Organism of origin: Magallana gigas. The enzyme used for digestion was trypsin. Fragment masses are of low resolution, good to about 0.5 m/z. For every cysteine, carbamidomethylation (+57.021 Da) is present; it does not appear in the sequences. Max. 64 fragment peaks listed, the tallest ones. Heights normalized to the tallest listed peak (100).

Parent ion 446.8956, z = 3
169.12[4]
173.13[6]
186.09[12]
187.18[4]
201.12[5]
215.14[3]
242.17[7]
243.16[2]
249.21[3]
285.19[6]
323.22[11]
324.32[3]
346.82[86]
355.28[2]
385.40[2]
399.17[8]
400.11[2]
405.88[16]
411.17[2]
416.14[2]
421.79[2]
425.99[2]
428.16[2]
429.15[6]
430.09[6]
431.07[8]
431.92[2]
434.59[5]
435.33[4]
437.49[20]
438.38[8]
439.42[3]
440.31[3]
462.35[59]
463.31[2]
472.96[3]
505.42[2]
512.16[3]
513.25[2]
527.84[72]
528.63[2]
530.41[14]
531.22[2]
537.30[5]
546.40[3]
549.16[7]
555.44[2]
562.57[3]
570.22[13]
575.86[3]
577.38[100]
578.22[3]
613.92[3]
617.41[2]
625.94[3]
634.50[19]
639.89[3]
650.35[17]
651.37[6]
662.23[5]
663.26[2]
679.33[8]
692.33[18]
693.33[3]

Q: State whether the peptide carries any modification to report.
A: No modifications to list.

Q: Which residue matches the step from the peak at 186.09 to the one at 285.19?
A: Subtraction gives 99.10, which matches the residue mass of valine (V) (99.07).

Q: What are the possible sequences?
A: ANVMLYDDAAKK
Estimated confidence: high
Not ruled out: none in contention

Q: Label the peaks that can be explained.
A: 186.09 = b2, 285.19 = b3, 346.82 = b6(2+), 405.88 = y7(2+), 462.35 = y8(2+), 527.84 = y9(2+), 577.38 = y10(2+), 634.50 = y11(2+), 692.33 = b6, 693.33 = b6 M+1

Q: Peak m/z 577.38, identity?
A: Identity of m/z 577.38: y10(2+) - the last 10 residues (VMLYDDAAKK), charge 2+.